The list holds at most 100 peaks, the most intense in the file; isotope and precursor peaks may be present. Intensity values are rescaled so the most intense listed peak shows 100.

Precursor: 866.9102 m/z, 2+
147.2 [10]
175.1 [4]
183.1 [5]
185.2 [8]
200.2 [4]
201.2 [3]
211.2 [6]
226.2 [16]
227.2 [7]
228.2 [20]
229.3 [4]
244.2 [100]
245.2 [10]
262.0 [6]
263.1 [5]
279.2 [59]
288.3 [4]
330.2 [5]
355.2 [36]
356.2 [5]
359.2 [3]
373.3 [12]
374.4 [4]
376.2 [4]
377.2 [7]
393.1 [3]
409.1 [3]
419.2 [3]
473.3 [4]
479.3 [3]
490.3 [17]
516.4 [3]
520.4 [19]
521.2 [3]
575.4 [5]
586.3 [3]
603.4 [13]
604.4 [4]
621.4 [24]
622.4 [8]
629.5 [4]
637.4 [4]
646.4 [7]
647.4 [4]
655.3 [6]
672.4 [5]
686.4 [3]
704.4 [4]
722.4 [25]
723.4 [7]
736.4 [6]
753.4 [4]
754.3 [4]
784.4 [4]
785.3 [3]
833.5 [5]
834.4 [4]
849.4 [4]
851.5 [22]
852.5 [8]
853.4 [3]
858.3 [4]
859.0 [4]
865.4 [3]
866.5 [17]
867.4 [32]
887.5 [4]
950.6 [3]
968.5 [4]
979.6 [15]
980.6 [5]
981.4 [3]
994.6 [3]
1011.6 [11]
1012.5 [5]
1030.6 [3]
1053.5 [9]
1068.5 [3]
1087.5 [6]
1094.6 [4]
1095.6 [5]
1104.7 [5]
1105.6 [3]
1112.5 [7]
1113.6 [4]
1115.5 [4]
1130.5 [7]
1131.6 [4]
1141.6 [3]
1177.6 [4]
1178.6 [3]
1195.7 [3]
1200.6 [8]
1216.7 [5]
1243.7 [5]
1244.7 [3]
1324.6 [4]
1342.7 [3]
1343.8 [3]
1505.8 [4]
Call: LNFDLC[Trioxidation]KETTFEPK, 90%
Calculated mass: 1731.8026 Da
Protein's organism: Homo sapiens
Residues whose order the peaks leave open: L1-N2, F3-D4
Interpreted peaks:
- y1, 147.2
- a2, 200.2
- b2-NH3, 211.2
- y2-H2O, 226.2
- b2, 228.2
- y2, 244.2
- y3-H2O, 355.2
- y3, 373.3
- y3 isotope, 374.4
- b4-NH3, 473.3
- b4, 490.3
- y4, 520.4
- y4 isotope, 521.2
- a5, 575.4
- b5-NH3, 586.3
- b5, 603.4
- y5, 621.4
- y6, 722.4
- y6 isotope, 723.4
- b6-H2O, 736.4
- y12²⁺, 753.4
- y7-H2O, 833.5
- y7, 851.5
- y7 isotope, 852.5
- y8, 979.6
- y8 isotope, 980.6
- b8-NH3, 994.6
- b8, 1011.6
- b8 isotope, 1012.5
- b9-H2O, 1094.6
- b9-NH3, 1095.6
- y9, 1130.5
- y9 isotope, 1131.6
- b10-H2O, 1195.7
- y10, 1243.7
- y10 isotope, 1244.7
- b11-H2O, 1342.7
- b11-H2O isotope, 1343.8
- y12, 1505.8

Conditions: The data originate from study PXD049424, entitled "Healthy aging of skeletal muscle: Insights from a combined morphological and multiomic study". The sample was prepared from Homo sapiens. Sample conditions: material: skeletal muscle biopsy; clinical group: healthy (no neuromuscular disorder); extract: whole tissue protein lysate, tryptic digest. Proteolytic enzyme: trypsin. Fragmentation by HCD; spectra measured on Orbitrap Fusion Lumos. Low-resolution MS/MS; allow 0.5 m/z on fragment masses.